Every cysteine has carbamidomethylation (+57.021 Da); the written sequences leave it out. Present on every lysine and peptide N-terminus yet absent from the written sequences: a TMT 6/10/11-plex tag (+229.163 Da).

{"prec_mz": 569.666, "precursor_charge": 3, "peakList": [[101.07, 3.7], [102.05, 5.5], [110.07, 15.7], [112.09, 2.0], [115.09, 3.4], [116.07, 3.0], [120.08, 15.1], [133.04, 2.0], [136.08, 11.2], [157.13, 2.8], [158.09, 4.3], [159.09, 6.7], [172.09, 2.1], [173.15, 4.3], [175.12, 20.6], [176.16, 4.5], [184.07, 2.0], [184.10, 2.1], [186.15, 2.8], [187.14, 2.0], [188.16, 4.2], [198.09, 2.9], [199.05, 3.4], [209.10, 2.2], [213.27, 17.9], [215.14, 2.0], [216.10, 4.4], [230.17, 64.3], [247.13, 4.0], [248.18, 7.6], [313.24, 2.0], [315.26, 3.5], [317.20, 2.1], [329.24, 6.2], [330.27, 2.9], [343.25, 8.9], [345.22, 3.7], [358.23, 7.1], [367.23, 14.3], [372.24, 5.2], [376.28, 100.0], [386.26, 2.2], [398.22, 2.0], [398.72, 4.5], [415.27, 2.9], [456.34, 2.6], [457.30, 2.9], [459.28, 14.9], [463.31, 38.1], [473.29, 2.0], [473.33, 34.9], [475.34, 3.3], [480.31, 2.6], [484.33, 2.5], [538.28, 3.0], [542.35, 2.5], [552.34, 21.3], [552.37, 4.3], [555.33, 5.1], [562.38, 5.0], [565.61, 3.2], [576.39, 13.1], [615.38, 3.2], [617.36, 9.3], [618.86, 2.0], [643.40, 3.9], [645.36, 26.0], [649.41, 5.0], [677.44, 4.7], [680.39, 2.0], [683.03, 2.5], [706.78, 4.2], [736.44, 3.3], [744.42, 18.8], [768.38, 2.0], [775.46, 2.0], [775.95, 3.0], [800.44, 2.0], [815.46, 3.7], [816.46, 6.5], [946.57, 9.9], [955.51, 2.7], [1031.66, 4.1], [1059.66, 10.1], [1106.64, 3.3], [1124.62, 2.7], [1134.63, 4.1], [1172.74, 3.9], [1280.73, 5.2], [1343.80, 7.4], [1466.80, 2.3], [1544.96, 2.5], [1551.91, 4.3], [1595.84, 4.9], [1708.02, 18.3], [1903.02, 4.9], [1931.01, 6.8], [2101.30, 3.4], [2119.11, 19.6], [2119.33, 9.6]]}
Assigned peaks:
| m/z | ion |
|---|---|
| 376.28 | y1 |
| 463.31 | y2 |
| 576.39 | y3 |
| 677.44 | y4 |
| 358.23 | b1 |
| 459.28 | b2 |
| 645.36 | b3 |
| 744.42 | b4 |
| 815.46 | b5 |
| 617.36 | a3 |
| 101.07 | imm. Q |
| 159.09 | imm. W |
| 230.17 | whole tag |
Matches: {"QTWVATNTLSK": "almost certain, 99%"}
Modifications: only the fixed ones
Elemental formula: C71[13C]8H129N17[15N]2O22
Intensity explained: 39%
Taxon: Homo sapiens
Observed mass: 1705.976 Da
Stretches of unproven order: T6-N7

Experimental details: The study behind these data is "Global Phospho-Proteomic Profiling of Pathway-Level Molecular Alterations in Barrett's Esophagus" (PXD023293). The sample under study is from Homo sapiens. Experimental condition: material: esophageal biopsy; multiplexed: Barrett's esophagus, paired adjacent normal and non-Barrett's control biopsies. Digestion: trypsin. Measurements were performed with Q Exactive HF-X as the instrument. The peak lists were processed by MaxQuant, which moves fragments of known charge to their 1+ m/z.